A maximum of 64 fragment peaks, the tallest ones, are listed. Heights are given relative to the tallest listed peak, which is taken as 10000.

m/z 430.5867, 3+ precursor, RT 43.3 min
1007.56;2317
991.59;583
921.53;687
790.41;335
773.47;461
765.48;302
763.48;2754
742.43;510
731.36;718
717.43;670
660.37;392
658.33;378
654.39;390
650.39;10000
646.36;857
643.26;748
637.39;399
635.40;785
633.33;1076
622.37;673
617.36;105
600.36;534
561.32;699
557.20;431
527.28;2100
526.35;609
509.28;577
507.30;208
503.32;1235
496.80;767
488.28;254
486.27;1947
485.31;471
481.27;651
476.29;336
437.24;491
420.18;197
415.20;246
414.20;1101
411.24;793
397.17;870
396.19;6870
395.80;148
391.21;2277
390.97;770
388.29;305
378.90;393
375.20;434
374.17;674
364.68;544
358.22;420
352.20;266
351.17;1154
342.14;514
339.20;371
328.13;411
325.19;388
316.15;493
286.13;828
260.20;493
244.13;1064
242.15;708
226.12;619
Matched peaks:
b2+: 242.15
internal DK: 244.13
y3+: 388.29
b4-H2O+: 396.19
b4-NH3+: 397.17
b4+: 414.20
y4-H2O+: 485.31
y4+: 503.32
b5-H2O+: 509.28
b5+: 527.28
b6-H2O+: 622.37
y5+: 650.39
y6+: 763.48
y8+: 991.59
Call: QLGDILFDKLK (prob. 0.99)
Mods: none
Elemental formula: C60H100N14O17
Precursor mass error: -0.6 ppm
Explained intensity: 49%
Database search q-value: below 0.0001
Organism: Flavobacterium johnsoniae
Precursor neutral mass: 1288.738 Da
Order not fixed by the main ion series: Q1-L2, K9-K11

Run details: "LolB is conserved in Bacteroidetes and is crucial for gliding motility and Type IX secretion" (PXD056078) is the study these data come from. The specimen is from Flavobacterium johnsoniae. The protein sample was treated with trypsin for digestion. Data were collected on timsTOF Pro.